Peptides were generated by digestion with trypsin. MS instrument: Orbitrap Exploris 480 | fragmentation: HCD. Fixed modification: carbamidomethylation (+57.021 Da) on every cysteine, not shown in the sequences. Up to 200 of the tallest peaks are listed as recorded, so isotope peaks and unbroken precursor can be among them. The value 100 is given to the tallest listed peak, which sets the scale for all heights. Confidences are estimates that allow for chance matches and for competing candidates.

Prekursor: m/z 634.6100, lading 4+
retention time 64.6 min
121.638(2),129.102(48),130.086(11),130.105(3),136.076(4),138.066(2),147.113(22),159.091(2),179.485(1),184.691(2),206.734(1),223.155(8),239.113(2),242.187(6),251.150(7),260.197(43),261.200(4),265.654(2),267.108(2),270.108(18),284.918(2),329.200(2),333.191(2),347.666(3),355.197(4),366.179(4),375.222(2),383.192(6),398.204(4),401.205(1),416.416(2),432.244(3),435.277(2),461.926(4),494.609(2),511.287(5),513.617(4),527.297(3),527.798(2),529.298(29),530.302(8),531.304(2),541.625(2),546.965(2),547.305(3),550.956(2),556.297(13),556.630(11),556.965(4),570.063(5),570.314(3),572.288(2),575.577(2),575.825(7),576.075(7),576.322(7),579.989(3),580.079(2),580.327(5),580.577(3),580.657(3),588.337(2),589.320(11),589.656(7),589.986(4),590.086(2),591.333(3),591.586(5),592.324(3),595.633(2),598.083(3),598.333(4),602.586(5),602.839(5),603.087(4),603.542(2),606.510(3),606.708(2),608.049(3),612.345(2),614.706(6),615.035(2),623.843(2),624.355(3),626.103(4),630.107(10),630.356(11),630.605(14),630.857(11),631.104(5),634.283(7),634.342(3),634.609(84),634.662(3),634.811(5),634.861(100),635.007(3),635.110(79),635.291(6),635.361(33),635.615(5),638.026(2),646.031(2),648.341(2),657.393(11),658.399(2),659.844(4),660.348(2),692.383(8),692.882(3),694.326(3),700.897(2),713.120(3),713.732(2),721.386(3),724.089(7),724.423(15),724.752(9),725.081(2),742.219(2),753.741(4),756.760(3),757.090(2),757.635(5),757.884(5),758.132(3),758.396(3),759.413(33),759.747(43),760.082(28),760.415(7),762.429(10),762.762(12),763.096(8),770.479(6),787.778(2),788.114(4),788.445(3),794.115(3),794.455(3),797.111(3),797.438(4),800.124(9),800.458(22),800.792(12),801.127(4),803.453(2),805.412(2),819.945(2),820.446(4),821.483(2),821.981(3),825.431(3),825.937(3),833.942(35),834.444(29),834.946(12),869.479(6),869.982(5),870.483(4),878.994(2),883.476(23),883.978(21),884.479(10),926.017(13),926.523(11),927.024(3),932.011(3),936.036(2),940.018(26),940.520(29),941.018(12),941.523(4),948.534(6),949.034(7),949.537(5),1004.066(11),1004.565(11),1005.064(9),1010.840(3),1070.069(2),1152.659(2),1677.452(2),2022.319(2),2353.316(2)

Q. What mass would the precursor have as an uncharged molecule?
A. Computed: 2534.411 Da. Method: (m/z − 1.00728) × 4.

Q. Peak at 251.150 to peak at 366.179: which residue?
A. With a residue mass of 115.027, aspartate (D) matches the gap of 115.029.

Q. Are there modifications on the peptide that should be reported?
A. The answer is no.

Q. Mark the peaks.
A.
mz,ion
147.113,y1
260.197,y2
375.222,y3
432.244,y4
529.298,y5
657.393,y6
329.200,y6++
770.479,y7
435.277,y8++
1152.659,y11
614.706,y17+++
724.089,y20+++
762.429,y21+++
800.124,y22+++
251.150,b2
366.179,b3
694.326,b6
347.666,b6++
588.337,b10++
692.383,b12++
461.926,b12+++
833.942,b15++
556.297,b15+++
883.476,b16++
589.320,b16+++
940.018,b17++
1004.066,b18++
759.413,b21+++
797.111,b22+++
129.102,y1-H2O
130.086,y1-NH3
242.187,y2-H2O
511.287,y5-H2O
825.431,b15-NH3++
223.155,a2
630.107,p-H2O++++
630.356,p-NH3++++
634.609,p++++
270.108,internal-PGD
383.192,internal-PGEV
398.204,internal-KPGD
130.105,y1-H2O iso1
261.200,y2 iso1
530.302,y5 iso1
531.304,y5 iso2
556.630,b15+++ iso1
556.965,b15+++ iso2
589.656,b16+++ iso1
589.986,b16+++ iso2
615.035,y17+++ iso1
630.605,p-NH3++++ iso1
630.857,p-NH3++++ iso2
631.104,p-NH3++++ iso3
634.861,p++++ iso1
635.110,p++++ iso2
635.361,p++++ iso3
658.399,y6 iso1
692.882,b12++ iso1
724.423,y20+++ iso1
724.752,y20+++ iso2
725.081,y20+++ iso3
759.747,b21+++ iso1
760.082,b21+++ iso2
760.415,b21+++ iso3
762.762,y21+++ iso1
763.096,y21+++ iso2
800.458,y22+++ iso1
800.792,y22+++ iso2
801.127,y22+++ iso3
825.937,b15-NH3++ iso1
834.444,b15++ iso1
834.946,b15++ iso2
883.978,b16++ iso1
884.479,b16++ iso2
940.520,b17++ iso1
941.018,b17++ iso2
941.523,b17++ iso3
1004.565,b18++ iso1
1005.064,b18++ iso2

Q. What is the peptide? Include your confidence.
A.
1) HLDGRDLLVRHAPGEVIKPGDLK - confident